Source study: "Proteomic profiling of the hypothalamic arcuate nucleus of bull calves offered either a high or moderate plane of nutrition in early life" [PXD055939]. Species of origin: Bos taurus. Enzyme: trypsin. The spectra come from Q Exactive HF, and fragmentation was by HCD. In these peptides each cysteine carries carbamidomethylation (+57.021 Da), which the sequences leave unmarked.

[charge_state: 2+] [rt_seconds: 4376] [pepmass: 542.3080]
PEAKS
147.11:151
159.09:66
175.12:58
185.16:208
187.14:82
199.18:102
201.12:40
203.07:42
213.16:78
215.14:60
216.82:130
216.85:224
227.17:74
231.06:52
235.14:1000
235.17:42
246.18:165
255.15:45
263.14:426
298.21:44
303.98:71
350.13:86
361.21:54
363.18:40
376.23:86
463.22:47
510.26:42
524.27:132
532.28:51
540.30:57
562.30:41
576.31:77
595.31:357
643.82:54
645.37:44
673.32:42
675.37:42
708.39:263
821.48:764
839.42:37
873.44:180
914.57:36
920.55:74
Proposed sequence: YVLLAYDVK, 0.99
Mods: none | Calculated monoisotopic mass: 1082.6012 Da | Precursor error: +0.2 ppm | Explained intensity: 71% | Source protein: Dipeptidyl-peptidase 10 (DPP10, A0JNH8) | Measured neutral mass: 1082.601 Da | Order taken from the database: none
Peak assignments: 147.11 = y1, 185.16 = int(VL-CO), 199.18 = int(LL-CO), 213.16 = int(VL), 227.17 = int(LL), 235.14 = a2, 246.18 = y2, 263.14 = b2, 298.21 = int(LLA), 350.13 = int(AYD), 361.21 = y3, 376.23 = b3, 524.27 = y4, 595.31 = y5, 708.39 = y6, 821.48 = y7, 920.55 = y8